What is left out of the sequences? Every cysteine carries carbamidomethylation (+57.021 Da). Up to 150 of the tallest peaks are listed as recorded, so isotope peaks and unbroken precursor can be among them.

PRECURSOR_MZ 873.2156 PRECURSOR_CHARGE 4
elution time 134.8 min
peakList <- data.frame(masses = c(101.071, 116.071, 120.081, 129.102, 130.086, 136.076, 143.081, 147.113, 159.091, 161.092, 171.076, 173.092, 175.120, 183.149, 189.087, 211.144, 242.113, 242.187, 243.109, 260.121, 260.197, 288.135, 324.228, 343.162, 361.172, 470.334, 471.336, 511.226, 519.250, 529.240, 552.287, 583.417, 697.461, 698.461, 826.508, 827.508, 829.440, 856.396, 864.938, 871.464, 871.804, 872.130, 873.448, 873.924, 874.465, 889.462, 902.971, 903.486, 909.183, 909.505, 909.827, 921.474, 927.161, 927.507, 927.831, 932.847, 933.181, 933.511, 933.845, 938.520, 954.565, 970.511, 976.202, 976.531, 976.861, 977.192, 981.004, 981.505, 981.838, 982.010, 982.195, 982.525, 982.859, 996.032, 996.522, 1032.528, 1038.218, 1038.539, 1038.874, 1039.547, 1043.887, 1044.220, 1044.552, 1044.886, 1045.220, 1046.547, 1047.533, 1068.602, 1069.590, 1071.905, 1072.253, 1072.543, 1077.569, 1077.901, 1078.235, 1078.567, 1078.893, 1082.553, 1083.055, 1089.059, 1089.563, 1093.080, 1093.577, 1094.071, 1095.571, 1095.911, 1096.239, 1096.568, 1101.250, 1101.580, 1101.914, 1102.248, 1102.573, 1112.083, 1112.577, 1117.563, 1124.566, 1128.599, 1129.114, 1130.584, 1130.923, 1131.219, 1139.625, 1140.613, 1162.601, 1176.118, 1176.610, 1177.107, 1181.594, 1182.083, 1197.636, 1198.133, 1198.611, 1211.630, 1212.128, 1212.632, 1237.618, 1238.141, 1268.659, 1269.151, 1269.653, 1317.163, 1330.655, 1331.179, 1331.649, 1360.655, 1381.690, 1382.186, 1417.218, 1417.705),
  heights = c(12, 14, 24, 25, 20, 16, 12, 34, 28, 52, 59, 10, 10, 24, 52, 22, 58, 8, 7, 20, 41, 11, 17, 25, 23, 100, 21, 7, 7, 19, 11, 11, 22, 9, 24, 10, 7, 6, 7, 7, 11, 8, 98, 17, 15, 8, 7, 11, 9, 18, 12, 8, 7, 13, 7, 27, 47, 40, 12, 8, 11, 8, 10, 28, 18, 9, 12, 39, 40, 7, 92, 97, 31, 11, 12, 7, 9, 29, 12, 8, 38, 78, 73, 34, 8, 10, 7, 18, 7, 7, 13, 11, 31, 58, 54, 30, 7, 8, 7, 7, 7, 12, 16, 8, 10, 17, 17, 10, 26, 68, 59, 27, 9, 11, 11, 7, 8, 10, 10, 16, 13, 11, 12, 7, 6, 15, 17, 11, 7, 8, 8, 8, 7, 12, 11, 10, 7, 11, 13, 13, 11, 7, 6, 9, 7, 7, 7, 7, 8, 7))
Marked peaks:
* 147.11 = y1
* 260.20 = y2
* 470.33 = y4
* 583.42 = y5
* 697.46 = y6
* 826.51 = y7
* 954.57 = y8
* 1068.60 = y9
* 1139.63 = y10
* 1093.08 = y19^2
* 1128.60 = y20^2
* 871.46 = y23^3
* 909.18 = y24^3
* 932.85 = y25^3
* 1043.89 = y27^3
* 1101.25 = y29^3
* 189.09 = b2
* 260.12 = b3
* 361.17 = b4
* 1038.54 = b19^2
* 1112.08 = b20^2
* 1176.12 = b21^2
* 1211.63 = b22^2
* 1268.66 = b23^2
* 1077.57 = b29^3
* 129.10 = y1-H2O
* 130.09 = y1-NH3
* 242.19 = y2-H2O
* 171.08 = b2-H2O
* 242.11 = b3-H2O
* 343.16 = b4-H2O
* 529.24 = b5-H2O
* 552.29 = b10-H2O^2
* 161.09 = a2
* 173.09 = int. AT
* 183.15 = int. LP-CO
* 211.14 = int. LP
* 243.11 = int. NQ
* 288.14 = int. TW
* 324.23 = int. LPI
* 101.07 = immonium Q
* 120.08 = immonium F
* 159.09 = immonium W
* 471.34 = y4 isotope
* 698.46 = y6 isotope
* 827.51 = y7 isotope
* 871.80 = y23^3 isotope
* 872.13 = y23^3 2nd isotope
* 933.18 = y25^3 isotope
* 933.51 = y25^3 2nd isotope
* 933.85 = y25^3 3rd isotope
* 1044.22 = y27^3 isotope
* 1044.55 = y27^3 2nd isotope
* 1044.89 = y27^3 3rd isotope
* 1077.90 = b29^3 isotope
* 1078.24 = b29^3 2nd isotope
* 1078.57 = b29^3 3rd isotope
* 1093.58 = y19^2 isotope
* 1094.07 = y19^2 2nd isotope
* 1101.58 = y29^3 isotope
* 1101.91 = y29^3 2nd isotope
* 1102.25 = y29^3 3rd isotope
* 1112.58 = b20^2 isotope
* 1176.61 = b21^2 isotope
* 1177.11 = b21^2 2nd isotope
* 1212.13 = b22^2 isotope
* 1212.63 = b22^2 2nd isotope
* 1269.15 = b23^2 isotope
* 1269.65 = b23^2 2nd isotope
ID: TSATWFALSRIAGLCNRAVFQANQENLPILK (99%)
PTMs: only the fixed ones | Calculated monoisotopic mass: 3488.8351 Da | Error: -0.5 ppm | Share of listed intensity explained: 61% | Backbone bonds with an ion: 19 of 30 | From protein: Sodium/potassium-transporting ATPase subunit alpha-1 (Atp1a1, Q8VDN2) | Position in protein: 414-444 | Measured neutral mass: 3488.833 Da | Order not shown by the fragments: T1-S2, W5-F6, S9-I11, G13-V19, P28-I29

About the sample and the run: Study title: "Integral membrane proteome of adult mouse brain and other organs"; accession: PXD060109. Species: Mus musculus. Sample details: genotype: wild type; material: kidney; extract: integral membrane fraction (carbonate-extracted); time: adult. Digested with trypsin.